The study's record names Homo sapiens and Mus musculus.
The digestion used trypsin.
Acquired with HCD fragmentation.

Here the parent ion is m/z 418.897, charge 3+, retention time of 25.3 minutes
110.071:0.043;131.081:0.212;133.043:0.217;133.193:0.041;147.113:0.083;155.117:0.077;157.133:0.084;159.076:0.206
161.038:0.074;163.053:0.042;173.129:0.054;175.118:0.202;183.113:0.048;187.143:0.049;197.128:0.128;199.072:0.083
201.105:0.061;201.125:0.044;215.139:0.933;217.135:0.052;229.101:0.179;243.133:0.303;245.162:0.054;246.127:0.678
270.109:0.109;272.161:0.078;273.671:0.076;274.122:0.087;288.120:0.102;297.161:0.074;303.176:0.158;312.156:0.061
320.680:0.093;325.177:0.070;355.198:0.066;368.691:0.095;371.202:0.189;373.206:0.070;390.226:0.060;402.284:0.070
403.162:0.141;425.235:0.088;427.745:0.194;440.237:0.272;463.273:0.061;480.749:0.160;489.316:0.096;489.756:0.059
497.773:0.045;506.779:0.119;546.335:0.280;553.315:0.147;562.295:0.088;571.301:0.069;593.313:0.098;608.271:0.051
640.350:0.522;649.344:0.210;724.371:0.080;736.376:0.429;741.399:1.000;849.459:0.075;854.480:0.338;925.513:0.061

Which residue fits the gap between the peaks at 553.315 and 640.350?
Observed 87.035, residue mass 87.032, matched to serine (S).

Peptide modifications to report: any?
No modifications to list.

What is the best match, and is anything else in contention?
1) IESALTSLHQR (0.99)

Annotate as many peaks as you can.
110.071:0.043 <imm H>;131.081:0.212 <SA-CO internal>;133.043:0.217 <?>;133.193:0.041 <?>;147.113:0.083 <?>;155.117:0.077 <?>;157.133:0.084 <?>;159.076:0.206 <SA internal>
161.038:0.074 <?>;163.053:0.042 <?>;173.129:0.054 <SL-CO internal>;175.118:0.202 <y1>;183.113:0.048 <SL-H2O internal>;187.143:0.049 <?>;197.128:0.128 <?>;199.072:0.083 <?>
201.105:0.061 <?>;201.125:0.044 <SL internal>;215.139:0.933 <a2>;217.135:0.052 <?>;229.101:0.179 <?>;243.133:0.303 <b2>;245.162:0.054 <?>;246.127:0.678 <?>
270.109:0.109 <ESA-H2O internal>;272.161:0.078 <SAL internal>;273.671:0.076 <?>;274.122:0.087 <?>;288.120:0.102 <ESA internal>;297.161:0.074 <?>;303.176:0.158 <y2>;312.156:0.061 <b3-H2O>
320.680:0.093 <y5^2>;325.177:0.070 <?>;355.198:0.066 <?>;368.691:0.095 <?>;371.202:0.189 <y6^2>;373.206:0.070 <SALT internal>;390.226:0.060 <?>;402.284:0.070 <?>
403.162:0.141 <?>;425.235:0.088 <?>;427.745:0.194 <y7^2>;440.237:0.272 <y3>;463.273:0.061 <?>;480.749:0.160 <?>;489.316:0.096 <?>;489.756:0.059 <?>
497.773:0.045 <y9-H2O^2>;506.779:0.119 <y9^2>;546.335:0.280 <?>;553.315:0.147 <y4>;562.295:0.088 <y10-H2O^2>;571.301:0.069 <y10^2>;593.313:0.098 <?>;608.271:0.051 <?>
640.350:0.522 <y5>;649.344:0.210 <?>;724.371:0.080 <y6-NH3>;736.376:0.429 <?>;741.399:1.000 <y6>;849.459:0.075 <?>;854.480:0.338 <y7>;925.513:0.061 <y8>